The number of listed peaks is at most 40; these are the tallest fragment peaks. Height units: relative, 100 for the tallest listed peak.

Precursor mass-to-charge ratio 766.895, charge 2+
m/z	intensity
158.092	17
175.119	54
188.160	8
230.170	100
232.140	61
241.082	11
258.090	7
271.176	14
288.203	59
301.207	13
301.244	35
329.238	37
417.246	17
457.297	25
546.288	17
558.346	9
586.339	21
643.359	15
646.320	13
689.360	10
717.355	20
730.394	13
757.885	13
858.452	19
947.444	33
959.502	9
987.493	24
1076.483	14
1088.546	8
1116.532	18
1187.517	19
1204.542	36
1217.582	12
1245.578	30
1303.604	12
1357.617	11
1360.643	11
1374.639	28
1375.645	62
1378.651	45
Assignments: y1 +R = 175.12, y2 +L = 288.20, y3 +E = 417.25, y4 +E = 546.29, y8 = 947.44, y9 +E = 1076.48, y10 +Q = 1204.54, b1 +[TMT6plex]-V = 329.24, b2 +Q = 457.30, b3 +E = 586.34, b4 +G = 643.36, b5 +S = 730.39, b6 +Q = 858.45, b7 +E = 987.49, b8 +E = 1116.53, b9 +E = 1245.58, y1-NH3 = 158.09, y2-NH3 = 271.18, y10-NH3 = 1187.52, a1 = 301.24, a3 = 558.35, a7 = 959.50, a8 = 1088.55, a9 = 1217.58, parent-H2O++ = 757.89, intact tag = 230.17
Possible sequences:
- [TMT6plex]-VQEGSQEEELR - very strong
Mods: a TMT 6/10/11-plex tag on the N-terminus | Molecular formula: C60[13C]4H106N17[15N]O25 | Theoretical neutral mass: 1531.7681 Da | Backbone bonds with an ion: 10 of 10 | Order not fixed by the main ion series: none

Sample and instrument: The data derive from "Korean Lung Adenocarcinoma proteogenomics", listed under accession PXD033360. Sample origin: Homo sapiens. The sample: material: lung tissue; clinical group: never-smoker lung adenocarcinoma without EGFR or ALK alteration; extract: tryptic peptides, high-pH reversed-phase fraction, global proteome; fraction: 22. The sample was digested using trypsin. Fragmentation by HCD; spectra measured on Q Exactive.